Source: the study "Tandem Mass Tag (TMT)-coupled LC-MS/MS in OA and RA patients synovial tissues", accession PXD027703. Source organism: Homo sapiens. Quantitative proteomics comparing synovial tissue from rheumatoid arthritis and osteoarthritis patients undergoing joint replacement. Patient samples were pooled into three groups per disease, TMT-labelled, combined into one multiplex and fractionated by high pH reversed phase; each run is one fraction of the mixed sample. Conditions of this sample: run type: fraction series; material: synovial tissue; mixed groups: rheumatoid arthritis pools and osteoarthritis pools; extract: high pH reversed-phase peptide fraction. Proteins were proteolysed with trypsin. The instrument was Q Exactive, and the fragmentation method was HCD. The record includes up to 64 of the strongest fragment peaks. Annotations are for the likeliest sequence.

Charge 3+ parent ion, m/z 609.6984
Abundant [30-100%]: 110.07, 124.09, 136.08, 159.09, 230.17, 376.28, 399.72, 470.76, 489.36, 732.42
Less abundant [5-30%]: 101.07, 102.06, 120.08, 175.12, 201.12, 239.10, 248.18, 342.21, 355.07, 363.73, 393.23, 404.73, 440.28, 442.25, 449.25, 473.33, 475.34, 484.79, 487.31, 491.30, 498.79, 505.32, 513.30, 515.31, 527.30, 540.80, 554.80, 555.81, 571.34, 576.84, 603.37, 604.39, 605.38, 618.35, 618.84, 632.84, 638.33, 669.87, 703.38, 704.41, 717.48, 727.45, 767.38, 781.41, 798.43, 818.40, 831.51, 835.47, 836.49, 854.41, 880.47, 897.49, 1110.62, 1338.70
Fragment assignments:
376.28,y1 +K[+229.1629]
489.36,y2 +L
604.39,y3 +D
717.48,y4 +L
831.51,y5 +N
342.21,b4++
798.43,b5 +D
399.72,b5++
449.25,b6++ +V
498.79,b7++ +V
1110.62,b8 +N
555.81,b8++
669.87,b10++ +LD
440.28,b2-NH3
781.41,b5-NH3
102.06,immonium E
230.17,whole tag
Best candidate: [+229.1629]-ARPEDVVNLDLK[+229.1629], 99%
Modifications: a TMT 6/10/11-plex tag on the N-terminus and a TMT 6/10/11-plex tag on K12
Intensity explained: 38%
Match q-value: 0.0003
Protein match: Beta-parvin (PARVB, Q9HBI1)
Position in protein: 336-347